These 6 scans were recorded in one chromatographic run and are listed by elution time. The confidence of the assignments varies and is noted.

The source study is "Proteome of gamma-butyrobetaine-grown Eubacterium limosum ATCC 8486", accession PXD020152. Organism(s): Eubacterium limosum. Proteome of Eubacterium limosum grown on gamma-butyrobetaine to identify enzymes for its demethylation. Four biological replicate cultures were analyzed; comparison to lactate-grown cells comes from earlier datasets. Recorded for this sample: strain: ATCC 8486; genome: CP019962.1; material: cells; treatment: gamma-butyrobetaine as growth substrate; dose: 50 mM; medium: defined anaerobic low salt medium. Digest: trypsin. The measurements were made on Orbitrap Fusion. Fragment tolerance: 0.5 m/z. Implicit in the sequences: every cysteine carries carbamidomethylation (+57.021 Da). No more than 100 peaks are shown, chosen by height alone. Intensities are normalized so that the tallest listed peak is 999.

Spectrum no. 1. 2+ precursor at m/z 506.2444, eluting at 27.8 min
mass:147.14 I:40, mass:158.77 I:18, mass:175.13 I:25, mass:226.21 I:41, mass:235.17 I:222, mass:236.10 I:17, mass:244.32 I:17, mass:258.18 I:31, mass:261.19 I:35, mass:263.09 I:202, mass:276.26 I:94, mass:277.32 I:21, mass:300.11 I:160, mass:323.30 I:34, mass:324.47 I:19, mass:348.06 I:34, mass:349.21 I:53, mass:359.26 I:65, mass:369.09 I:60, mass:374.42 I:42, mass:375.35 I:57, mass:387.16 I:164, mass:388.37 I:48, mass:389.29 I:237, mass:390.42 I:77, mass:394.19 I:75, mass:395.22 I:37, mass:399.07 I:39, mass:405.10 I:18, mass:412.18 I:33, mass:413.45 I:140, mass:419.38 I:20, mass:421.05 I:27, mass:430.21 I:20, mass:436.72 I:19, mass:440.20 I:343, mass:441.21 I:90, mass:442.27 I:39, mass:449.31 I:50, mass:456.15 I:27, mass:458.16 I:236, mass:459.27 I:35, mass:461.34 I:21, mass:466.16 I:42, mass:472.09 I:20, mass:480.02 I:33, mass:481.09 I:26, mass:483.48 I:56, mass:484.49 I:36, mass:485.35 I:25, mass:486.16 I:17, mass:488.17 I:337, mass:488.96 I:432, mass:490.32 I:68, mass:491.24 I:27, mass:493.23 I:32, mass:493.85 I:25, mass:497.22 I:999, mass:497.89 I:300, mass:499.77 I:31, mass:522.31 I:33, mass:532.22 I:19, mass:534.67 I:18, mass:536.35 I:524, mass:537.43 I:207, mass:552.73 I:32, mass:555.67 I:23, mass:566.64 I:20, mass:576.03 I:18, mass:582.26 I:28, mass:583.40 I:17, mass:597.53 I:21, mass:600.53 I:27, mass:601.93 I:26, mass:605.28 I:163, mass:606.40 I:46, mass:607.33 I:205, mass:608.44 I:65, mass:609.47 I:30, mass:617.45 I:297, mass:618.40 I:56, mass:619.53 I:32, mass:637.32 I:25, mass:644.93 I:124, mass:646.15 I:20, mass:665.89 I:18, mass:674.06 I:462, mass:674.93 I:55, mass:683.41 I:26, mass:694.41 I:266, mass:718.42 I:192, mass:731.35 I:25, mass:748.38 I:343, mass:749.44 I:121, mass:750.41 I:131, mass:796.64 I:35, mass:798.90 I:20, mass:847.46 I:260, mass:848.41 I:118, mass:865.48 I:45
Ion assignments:
ion	m/z
y1	147.14
y2	276.26
y3	389.29
y4	536.35
y5	607.33
y6	694.41
y7++	413.45
y2-H2O	258.18
b3-H2O	300.11
b4-H2O	387.16
b5-H2O	458.16
b6-H2O	605.28
b7-H2O	718.42
b8-H2O	847.46
p-H2O++	497.22
y3 13C	390.42
b5-H2O 13C	459.27
y4 13C	537.43
b6-H2O 13C	606.40
y5 13C	608.44
b8-H2O 13C	848.41
Peptide: EGMSAFLEK
Assignment confidence: secure
Also possible: none found
Precursor mass error: -0.0 ppm; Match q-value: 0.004

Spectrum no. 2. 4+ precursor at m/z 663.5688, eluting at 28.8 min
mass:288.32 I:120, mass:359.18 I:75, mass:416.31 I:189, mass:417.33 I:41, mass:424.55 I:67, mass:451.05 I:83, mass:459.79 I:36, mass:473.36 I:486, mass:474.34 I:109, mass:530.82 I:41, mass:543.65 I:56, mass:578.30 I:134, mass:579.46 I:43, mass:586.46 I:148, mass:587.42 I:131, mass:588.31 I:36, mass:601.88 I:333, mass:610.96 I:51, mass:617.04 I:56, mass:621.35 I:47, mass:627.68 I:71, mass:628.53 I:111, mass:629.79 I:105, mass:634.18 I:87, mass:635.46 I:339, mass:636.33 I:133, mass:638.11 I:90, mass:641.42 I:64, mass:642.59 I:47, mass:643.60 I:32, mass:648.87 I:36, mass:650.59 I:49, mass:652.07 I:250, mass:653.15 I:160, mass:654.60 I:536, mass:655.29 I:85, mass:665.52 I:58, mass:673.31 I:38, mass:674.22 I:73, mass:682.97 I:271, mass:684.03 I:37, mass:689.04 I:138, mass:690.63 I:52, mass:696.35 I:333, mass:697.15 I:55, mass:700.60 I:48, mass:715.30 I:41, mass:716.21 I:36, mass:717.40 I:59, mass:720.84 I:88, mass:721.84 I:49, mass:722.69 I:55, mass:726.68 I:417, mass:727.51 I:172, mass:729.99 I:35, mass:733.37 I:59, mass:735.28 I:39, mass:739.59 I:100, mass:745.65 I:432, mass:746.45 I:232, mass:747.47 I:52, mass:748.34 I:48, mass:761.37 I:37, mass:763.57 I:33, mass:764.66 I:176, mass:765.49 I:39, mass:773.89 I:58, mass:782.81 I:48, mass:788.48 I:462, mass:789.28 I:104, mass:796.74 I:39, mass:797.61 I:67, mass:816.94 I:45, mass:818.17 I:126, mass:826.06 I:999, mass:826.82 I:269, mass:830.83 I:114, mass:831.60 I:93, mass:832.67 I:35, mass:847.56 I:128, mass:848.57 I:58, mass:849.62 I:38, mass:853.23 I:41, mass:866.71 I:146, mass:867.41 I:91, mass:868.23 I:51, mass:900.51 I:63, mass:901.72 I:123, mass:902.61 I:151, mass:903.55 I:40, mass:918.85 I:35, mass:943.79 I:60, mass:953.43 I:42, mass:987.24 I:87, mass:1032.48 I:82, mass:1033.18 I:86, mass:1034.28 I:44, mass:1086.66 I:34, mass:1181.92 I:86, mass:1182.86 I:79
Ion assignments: -
Peptide: unknown

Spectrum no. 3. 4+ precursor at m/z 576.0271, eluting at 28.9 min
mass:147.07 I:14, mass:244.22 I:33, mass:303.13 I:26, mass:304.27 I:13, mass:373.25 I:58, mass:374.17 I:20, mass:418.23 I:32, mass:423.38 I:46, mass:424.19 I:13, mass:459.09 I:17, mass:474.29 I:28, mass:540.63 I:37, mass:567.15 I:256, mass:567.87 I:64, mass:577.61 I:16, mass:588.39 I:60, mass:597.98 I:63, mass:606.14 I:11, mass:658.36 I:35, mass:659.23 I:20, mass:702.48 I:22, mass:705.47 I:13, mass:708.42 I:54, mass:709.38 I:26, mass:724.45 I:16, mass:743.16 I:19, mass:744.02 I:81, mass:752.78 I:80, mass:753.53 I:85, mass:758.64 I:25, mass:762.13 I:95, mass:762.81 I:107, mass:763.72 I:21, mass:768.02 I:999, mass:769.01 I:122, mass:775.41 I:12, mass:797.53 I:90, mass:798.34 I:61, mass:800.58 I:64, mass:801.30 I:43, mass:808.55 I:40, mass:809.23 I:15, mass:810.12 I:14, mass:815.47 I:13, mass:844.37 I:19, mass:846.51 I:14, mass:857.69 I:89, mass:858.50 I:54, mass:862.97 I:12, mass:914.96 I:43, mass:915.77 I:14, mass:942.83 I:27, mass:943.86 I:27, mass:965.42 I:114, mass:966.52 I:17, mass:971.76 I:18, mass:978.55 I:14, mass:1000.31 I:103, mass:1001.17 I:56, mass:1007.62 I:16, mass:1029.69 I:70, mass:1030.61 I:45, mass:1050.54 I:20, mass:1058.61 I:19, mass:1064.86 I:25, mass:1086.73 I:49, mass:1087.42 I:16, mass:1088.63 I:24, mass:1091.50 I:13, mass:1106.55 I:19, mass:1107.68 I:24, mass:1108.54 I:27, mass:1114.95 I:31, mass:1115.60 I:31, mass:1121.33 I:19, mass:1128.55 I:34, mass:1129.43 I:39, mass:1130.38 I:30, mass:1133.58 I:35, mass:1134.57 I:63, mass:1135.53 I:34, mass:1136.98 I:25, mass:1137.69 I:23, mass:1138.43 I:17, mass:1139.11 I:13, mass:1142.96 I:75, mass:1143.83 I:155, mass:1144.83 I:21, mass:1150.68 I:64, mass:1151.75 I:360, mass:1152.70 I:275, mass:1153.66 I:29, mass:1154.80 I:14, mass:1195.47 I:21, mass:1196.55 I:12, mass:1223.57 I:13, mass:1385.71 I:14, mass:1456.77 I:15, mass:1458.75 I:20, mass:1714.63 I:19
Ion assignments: -
Peptide: no peptide assigned

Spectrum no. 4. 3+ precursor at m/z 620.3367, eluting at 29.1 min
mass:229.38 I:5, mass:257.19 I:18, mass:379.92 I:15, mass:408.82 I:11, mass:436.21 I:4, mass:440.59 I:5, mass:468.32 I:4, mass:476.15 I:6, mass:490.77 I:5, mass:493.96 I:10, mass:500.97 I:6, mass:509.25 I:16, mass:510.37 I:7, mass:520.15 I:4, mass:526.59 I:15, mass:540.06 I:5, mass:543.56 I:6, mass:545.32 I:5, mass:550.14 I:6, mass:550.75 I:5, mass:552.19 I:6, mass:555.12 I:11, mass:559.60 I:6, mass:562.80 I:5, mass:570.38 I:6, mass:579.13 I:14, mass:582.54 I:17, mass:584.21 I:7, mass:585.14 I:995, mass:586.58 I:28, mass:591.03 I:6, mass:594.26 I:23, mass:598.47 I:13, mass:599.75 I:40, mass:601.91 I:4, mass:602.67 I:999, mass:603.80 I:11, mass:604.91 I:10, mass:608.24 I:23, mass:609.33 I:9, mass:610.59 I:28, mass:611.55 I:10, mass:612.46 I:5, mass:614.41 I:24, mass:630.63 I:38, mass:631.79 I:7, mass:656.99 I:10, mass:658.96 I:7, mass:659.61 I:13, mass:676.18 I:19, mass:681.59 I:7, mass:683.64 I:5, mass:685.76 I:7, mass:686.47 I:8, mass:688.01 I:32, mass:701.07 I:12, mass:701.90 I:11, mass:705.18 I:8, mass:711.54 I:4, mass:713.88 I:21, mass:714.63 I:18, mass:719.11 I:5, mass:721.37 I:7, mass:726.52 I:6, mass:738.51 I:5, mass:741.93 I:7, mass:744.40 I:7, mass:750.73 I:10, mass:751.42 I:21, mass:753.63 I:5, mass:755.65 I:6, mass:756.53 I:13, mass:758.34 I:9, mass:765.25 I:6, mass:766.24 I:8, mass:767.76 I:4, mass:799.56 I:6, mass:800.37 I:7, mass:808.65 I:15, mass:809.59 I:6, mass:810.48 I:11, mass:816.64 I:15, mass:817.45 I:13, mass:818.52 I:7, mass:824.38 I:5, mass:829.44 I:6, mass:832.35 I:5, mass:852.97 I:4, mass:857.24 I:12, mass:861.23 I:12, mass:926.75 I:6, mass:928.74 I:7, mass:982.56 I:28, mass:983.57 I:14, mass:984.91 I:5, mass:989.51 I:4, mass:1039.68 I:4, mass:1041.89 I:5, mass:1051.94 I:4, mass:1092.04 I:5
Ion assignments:
ion	m/z
y12-H2O++	602.67
p-H2O+++	614.41
Peptide: KLPAVETLGAASVICSDK
Assignment confidence: outside chance
Also possible: none found

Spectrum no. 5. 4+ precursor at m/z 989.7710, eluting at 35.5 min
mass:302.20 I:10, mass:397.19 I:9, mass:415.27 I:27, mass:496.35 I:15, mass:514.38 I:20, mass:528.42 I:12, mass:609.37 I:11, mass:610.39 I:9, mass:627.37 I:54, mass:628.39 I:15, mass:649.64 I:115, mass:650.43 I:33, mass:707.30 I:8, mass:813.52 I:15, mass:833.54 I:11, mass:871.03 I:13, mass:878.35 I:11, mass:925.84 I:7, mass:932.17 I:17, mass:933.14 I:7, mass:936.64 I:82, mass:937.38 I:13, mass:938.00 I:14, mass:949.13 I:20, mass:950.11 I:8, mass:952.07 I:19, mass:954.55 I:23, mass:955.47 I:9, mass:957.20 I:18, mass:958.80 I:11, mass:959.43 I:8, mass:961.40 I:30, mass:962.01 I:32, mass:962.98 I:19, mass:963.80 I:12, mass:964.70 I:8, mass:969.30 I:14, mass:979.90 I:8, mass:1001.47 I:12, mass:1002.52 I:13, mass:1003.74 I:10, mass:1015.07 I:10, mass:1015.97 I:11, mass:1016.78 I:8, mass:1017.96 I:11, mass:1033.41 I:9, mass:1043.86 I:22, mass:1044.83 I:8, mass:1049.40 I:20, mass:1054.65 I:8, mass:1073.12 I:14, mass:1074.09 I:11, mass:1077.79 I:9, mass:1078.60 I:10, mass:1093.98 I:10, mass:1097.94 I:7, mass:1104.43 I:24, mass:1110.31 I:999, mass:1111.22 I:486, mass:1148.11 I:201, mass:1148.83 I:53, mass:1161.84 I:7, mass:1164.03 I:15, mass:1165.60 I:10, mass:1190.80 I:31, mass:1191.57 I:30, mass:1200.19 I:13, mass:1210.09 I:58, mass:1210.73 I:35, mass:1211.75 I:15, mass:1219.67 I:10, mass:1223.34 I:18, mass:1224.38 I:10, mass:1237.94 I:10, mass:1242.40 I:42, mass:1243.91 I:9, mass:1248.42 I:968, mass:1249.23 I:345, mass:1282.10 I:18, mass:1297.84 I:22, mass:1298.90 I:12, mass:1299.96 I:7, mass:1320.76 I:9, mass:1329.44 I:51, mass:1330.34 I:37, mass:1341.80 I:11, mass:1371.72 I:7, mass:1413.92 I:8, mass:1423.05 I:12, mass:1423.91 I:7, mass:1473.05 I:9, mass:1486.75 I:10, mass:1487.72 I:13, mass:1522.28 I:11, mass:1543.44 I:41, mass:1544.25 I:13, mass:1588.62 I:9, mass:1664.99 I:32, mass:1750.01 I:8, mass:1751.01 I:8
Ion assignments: -
Peptide: unknown

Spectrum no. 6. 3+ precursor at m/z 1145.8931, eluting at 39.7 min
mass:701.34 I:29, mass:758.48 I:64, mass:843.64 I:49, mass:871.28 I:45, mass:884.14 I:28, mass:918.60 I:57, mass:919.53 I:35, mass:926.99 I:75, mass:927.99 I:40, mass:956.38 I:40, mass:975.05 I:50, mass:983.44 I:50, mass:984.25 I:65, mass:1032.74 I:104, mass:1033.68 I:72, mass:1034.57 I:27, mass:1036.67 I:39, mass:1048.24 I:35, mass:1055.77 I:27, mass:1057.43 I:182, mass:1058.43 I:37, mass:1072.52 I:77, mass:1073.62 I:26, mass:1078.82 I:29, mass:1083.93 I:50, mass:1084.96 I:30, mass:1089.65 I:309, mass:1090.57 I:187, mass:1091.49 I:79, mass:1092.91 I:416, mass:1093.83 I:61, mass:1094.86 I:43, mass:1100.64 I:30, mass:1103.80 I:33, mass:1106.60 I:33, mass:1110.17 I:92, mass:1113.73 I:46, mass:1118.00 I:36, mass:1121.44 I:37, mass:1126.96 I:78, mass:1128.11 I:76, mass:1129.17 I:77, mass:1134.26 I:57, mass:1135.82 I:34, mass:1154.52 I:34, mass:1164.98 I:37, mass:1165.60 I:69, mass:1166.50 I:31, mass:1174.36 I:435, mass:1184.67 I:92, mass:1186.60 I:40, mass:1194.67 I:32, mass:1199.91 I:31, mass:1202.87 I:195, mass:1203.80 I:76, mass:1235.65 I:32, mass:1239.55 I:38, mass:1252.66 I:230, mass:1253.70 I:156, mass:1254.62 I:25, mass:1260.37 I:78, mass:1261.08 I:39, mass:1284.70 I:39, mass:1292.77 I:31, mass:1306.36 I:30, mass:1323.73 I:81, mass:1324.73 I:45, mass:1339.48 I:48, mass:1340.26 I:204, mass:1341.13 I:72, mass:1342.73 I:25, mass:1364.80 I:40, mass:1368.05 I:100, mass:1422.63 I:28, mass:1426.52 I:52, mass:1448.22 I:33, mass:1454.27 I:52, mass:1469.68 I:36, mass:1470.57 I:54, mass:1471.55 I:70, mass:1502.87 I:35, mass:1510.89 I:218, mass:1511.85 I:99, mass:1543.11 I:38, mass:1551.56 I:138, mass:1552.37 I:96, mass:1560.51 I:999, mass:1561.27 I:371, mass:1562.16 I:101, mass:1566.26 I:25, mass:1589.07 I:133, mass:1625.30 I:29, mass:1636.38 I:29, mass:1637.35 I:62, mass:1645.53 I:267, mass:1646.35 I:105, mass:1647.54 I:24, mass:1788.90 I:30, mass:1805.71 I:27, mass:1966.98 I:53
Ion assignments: -
Peptide: not identified